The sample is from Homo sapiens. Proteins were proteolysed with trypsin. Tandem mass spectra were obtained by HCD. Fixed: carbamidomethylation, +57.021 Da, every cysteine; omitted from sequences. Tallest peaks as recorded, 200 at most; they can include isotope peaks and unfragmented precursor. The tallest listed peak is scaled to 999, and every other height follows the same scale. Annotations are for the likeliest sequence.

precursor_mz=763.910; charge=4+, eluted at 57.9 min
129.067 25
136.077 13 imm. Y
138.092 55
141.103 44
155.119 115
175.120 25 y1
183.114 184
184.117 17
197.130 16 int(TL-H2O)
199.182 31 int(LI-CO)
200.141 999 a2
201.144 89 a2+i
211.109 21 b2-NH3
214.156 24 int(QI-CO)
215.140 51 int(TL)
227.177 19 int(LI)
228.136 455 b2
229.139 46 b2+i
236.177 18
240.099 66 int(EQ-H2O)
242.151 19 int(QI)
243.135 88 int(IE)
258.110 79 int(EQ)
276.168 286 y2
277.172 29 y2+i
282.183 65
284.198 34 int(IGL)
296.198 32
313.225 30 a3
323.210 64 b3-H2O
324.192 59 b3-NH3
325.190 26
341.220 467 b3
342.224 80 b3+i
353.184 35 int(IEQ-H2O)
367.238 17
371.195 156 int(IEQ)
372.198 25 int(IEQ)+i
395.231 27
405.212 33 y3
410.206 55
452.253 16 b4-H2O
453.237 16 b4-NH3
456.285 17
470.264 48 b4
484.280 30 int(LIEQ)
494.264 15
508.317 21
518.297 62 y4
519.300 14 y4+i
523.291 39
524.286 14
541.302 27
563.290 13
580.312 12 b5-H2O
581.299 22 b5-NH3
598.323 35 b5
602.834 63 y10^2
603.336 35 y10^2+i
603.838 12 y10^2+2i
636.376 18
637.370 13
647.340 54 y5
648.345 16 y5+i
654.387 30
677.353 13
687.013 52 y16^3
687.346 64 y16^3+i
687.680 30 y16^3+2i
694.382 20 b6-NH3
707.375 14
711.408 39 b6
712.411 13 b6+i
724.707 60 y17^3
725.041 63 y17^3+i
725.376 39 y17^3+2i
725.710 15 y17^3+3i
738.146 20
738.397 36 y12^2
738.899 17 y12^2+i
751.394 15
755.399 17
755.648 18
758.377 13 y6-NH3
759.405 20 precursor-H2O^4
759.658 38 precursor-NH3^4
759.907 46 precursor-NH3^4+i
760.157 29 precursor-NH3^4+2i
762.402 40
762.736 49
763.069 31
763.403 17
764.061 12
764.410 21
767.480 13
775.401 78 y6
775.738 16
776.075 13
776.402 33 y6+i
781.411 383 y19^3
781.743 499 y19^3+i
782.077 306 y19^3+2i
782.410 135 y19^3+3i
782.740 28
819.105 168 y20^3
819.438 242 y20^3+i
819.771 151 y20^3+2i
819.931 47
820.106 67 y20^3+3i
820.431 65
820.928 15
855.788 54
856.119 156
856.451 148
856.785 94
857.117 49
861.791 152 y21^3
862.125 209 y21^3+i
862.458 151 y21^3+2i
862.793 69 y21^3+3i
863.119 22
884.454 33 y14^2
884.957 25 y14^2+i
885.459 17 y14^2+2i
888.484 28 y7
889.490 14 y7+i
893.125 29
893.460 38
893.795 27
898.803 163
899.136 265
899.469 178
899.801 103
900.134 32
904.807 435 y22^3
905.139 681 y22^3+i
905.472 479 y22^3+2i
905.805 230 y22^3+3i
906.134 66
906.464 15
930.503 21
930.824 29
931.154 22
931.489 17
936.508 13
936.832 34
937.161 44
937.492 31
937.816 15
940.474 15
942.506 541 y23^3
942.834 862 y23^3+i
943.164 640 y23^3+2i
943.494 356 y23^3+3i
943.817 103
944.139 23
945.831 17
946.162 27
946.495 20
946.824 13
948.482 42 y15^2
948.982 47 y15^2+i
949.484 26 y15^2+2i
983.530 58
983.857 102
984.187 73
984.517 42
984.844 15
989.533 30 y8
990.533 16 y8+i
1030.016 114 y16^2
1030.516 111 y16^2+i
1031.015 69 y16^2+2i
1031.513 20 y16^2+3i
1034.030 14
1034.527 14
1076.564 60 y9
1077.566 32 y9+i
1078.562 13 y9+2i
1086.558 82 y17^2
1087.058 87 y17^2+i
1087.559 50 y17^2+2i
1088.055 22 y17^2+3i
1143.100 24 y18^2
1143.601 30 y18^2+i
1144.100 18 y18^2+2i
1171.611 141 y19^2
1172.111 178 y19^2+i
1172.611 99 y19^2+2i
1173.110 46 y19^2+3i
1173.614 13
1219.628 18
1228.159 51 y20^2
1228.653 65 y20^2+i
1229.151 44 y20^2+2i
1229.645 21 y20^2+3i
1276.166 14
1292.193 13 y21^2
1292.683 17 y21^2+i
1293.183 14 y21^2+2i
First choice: NLIEQIGLLYQEYRDKSTLQEIETR, 0.99
PTMs: none | Molecular formula: C134H218N36O45 | Calculated monoisotopic mass: 3051.5877 Da | Cleavages seen: 21 of 24 | Organism: Homo sapiens | Neutral mass: 3051.611 Da